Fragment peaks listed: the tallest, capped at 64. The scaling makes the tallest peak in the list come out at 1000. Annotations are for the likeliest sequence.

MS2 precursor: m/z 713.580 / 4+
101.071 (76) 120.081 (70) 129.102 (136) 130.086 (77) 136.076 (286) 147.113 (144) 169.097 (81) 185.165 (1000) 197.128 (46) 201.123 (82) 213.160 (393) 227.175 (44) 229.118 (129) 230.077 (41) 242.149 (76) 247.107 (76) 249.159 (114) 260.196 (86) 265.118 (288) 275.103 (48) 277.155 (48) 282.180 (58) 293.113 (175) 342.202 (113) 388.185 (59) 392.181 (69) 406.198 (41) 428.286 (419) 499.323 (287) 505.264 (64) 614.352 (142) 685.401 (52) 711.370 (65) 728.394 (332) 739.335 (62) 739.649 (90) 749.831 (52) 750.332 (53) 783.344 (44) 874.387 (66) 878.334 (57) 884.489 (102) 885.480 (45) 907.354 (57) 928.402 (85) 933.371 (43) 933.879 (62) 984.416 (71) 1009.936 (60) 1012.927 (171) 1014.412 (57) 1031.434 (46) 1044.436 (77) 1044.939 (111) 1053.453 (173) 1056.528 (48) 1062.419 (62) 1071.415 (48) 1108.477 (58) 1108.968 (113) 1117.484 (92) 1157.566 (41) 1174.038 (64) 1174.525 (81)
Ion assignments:
  147.113 y1 +K
  260.196 y2 +L
  428.286 y4 +PA
  499.323 y5 +A
  614.352 y6 +D
  728.394 y7 +N
  884.489 y9 +GV
  1056.528 y11 +GD
  928.402 y18^2
  1009.936 y19^2 +Y
  1053.453 y20^2 +S
  1117.484 y21^2 +Q
  213.160 b2 +IV
  342.202 b3 +E
  505.264 b4 +Y
  129.102 y1-H2O
  130.086 y1-NH3
  711.370 y7-NH3
  1044.436 y20-H2O^2
  1044.939 y20-NH3^2
  1108.477 y21-H2O^2
  1108.968 y21-NH3^2
  185.165 a2
  169.097 internal AP
  201.123 internal VE-CO
  229.118 internal VE
  230.077 internal ND
  242.149 internal LQ
  249.159 internal YL-CO
  265.118 internal EY-CO
  275.103 internal EY-H2O
  277.155 internal YL
  282.180 internal PAL
  293.113 internal EY
  388.185 internal EYL-H2O
  392.181 internal VEY
  406.198 internal EYL
  101.071 immonium Q
  136.076 immonium Y
Interpretation: IVEYLQSYDEITAMTGDGVNDAPALK + a calcium ion in place of two protons (+37.947 Da) (site open) (confidence 0.90)
Protein: Sarcoplasmic/endoplasmic reticulum calcium ATPase 1 (Atp2a1, Q8R429); Taxon: Mus musculus; Measured neutral mass: 2850.291 Da

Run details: Sampled organism(s): Mus musculus. Experimental condition: genotype: wild type; material: skeletal muscle; extract: integral membrane fraction (carbonate-extracted); time: adult. The protease here was trypsin.